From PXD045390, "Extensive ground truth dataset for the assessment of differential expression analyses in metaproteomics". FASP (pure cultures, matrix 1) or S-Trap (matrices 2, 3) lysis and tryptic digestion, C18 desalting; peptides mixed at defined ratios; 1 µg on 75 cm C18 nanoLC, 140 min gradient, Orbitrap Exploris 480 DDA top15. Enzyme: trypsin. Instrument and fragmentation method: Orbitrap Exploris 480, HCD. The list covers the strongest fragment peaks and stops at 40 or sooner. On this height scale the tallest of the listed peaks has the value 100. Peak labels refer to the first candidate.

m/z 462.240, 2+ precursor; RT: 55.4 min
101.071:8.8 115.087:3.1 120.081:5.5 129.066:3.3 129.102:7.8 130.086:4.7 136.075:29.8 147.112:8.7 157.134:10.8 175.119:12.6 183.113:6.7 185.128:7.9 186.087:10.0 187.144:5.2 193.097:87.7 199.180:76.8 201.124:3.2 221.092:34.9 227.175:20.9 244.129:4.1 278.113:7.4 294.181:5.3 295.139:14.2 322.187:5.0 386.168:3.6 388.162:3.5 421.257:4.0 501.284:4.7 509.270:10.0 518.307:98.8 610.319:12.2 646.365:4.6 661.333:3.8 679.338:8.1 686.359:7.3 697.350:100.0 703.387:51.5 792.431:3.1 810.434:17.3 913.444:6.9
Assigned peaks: 101.07: immonium Q | 120.08: immonium F | 136.08: immonium Y | 175.12: y1 | 186.09: internal GQ | 193.10: a2 | 221.09: b2 | 278.11: b3 | 322.19: y2 | 388.16: b4-H2O | 421.26: y3 | 501.28: y4-NH3 | 518.31: y4 | 646.37: y5 | 686.36: y6-NH3 | 703.39: y6
Call: GYGQPVFR [99%]
Calculated mass: 922.4661 Da; Share of listed intensity explained: 52%; Residues whose order the peaks leave open: G1-Y2
Probable second peptide in the scan: LLSTGGTFK, 2+, precursor 462.26. Ions: 147.11: y1 | 227.18: b2 | 294.18: y2 | 509.27: y5 | 610.32: y6 | 697.35: y7 | 810.43: y8